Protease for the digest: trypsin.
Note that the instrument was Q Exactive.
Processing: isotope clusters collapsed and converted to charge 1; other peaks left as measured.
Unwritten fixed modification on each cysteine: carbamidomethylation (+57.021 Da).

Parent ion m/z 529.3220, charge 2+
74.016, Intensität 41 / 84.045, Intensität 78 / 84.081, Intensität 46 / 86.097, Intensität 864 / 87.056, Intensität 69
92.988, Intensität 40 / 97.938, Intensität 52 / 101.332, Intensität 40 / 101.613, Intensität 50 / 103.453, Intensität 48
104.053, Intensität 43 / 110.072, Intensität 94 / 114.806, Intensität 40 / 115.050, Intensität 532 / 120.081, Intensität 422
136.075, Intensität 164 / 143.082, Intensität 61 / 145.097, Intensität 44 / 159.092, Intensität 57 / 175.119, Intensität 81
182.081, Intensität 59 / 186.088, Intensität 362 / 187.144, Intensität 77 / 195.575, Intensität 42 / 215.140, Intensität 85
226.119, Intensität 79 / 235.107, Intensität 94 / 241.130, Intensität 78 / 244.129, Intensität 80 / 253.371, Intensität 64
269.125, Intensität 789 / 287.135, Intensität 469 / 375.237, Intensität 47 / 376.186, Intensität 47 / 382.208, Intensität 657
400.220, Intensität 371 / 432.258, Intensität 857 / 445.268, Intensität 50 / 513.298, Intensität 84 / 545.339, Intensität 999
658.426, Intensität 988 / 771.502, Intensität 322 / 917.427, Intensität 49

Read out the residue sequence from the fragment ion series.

The precursor's neutral mass is 1056.629 Da, given m/z 529.3220 and charge 2+.

y-ion ladder, read starting at the C-terminus, from H2O plus a proton (19.018):
y1 175.119: +156.101 = R
y3 375.237: +200.118 = a gap that fits L/I + S, or T + V (order open)
y4 432.258: +57.021 = G
y5 545.339: +113.081 = L/I
y6 658.426: +113.087 = L/I
MH+ exceeds the last y ion by 399.21, corresponding to an open gap

With a proton (1.007) as the starting point, the b ladder from the N-terminus reads:
b ion 115.050: +114.043 = perhaps N, or G + G
b ion 186.088: +71.038 = A
b ion 287.135: +101.047 = T
b ion 400.220: +113.085 = L/I
b ion 513.298: +113.078 = L/I

So far the sequence reads [gap 114.043]ATLLLG[gap 200.118]R, with masses in place of the unread parts. Mass does not tell L from I, so L stands for either.

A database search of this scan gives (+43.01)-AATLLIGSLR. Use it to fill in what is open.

114.043: (+43.01)-A, 114.043 by calculation
200.118: SL, 200.116 by calculation
The peptide's calculated mass is 1056.629 Da.

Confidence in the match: 90%
Peak labels:
86.097 Imm-L/I
87.056 a1
115.050 b1
175.119 y1
186.088 b2
187.144 internal TL-CO
215.140 internal TL
269.125 b3-H2O
287.135 b3
375.237 y3
382.208 b4-H2O
400.220 b4
432.258 y4
513.298 b5
545.339 y5
658.426 y6